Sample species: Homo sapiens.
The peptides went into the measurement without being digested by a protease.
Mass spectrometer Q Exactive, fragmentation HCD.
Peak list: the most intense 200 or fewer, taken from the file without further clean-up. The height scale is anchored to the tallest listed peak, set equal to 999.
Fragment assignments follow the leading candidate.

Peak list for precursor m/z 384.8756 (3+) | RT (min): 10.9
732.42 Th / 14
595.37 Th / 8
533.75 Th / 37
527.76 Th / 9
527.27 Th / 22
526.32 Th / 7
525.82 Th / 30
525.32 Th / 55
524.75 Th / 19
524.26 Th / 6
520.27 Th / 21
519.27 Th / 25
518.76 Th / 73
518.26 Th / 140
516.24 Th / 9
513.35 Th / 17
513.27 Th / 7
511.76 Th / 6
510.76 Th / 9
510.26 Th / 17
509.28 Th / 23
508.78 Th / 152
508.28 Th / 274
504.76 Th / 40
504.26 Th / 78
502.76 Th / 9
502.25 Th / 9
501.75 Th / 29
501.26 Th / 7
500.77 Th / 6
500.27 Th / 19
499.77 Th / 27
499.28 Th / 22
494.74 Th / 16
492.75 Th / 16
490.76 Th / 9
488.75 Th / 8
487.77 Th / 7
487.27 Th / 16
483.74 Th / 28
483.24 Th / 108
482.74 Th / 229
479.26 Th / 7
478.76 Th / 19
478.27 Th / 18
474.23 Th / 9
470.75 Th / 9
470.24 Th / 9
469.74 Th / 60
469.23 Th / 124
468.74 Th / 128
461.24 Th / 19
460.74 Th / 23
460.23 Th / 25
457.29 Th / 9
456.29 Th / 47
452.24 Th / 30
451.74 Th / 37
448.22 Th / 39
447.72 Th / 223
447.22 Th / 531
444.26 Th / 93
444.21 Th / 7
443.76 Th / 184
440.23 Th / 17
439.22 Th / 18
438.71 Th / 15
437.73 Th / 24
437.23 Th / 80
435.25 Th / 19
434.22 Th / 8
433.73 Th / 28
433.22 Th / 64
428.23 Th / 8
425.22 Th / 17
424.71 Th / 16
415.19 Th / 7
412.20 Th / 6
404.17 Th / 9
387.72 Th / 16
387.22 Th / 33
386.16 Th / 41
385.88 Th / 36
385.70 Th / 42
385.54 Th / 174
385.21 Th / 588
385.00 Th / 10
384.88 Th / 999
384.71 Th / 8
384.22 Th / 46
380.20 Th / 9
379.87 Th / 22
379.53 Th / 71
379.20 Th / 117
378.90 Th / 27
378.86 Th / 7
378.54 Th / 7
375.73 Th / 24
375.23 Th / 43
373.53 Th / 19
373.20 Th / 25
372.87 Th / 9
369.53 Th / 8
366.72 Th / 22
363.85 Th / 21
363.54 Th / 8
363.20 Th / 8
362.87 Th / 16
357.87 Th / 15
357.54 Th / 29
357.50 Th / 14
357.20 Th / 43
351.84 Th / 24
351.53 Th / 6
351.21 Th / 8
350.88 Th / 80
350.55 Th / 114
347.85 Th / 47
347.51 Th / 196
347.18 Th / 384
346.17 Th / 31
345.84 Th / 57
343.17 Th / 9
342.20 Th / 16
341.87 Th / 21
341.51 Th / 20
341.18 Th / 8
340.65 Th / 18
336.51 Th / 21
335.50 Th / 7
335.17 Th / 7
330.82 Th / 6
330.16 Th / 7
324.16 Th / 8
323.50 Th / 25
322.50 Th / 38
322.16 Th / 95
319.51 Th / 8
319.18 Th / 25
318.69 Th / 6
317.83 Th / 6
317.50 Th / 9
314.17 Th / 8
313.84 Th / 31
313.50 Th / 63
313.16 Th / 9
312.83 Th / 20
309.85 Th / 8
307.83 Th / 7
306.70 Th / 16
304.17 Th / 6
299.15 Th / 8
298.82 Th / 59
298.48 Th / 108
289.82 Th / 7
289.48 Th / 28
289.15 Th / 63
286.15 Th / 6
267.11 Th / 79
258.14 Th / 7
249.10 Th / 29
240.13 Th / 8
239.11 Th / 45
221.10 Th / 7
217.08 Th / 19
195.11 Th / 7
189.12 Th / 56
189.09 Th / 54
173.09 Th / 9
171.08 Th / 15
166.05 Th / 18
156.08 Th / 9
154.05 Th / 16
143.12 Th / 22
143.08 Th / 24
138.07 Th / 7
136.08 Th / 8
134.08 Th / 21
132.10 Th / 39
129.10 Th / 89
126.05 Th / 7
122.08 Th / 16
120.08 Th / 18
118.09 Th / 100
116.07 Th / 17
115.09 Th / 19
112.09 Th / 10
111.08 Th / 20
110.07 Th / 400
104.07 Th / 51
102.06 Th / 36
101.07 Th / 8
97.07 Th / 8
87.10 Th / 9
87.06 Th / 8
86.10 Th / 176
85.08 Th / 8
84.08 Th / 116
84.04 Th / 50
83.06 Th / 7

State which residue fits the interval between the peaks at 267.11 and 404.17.
Gap: 137.06 | Match: histidine (H) | Residue mass: 137.06

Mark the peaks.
[(132.10, "y1"), (456.29, "y4"), (306.70, "y5 2+"), (375.23, "y6 2+"), (443.76, "y7 2+"), (508.28, "y8 2+"), (267.11, "b2"), (404.17, "b3"), (595.37, "y5-NH3"), (732.42, "y6-NH3"), (366.72, "y6-NH3 2+"), (435.25, "y7-NH3 2+"), (499.28, "y8-H2O 2+"), (499.77, "y8-NH3 2+"), (249.10, "b2-H2O"), (340.65, "b5-NH3 2+"), (239.11, "a2"), (379.20, "precursor-NH3 3+"), (384.88, "precursor 3+"), (84.04, "Imm-E-H2O"), (86.10, "Imm-L/I"), (102.06, "Imm-E"), (110.07, "Imm-H"), (112.09, "Imm-R-NH3"), (87.10, "Imm-L/I iso1"), (111.08, "Imm-H iso1"), (375.73, "y6 2+ iso1"), (379.53, "precursor-NH3 3+ iso1"), (379.87, "precursor-NH3 3+ iso2"), (380.20, "precursor-NH3 3+ iso3"), (385.21, "precursor 3+ iso1"), (385.54, "precursor 3+ iso2"), (385.88, "precursor 3+ iso3"), (444.26, "y7 2+ iso1"), (457.29, "y4 iso1"), (500.27, "y8-NH3 2+ iso1"), (508.78, "y8 2+ iso1"), (509.28, "y8 2+ iso2")]

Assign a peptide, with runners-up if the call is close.
HEHHRPRAL
Probability correct: 0.99

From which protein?
Serine/threonine-protein kinase SIK3 (SIK3, Q9Y2K2), residues 1204 to 1212.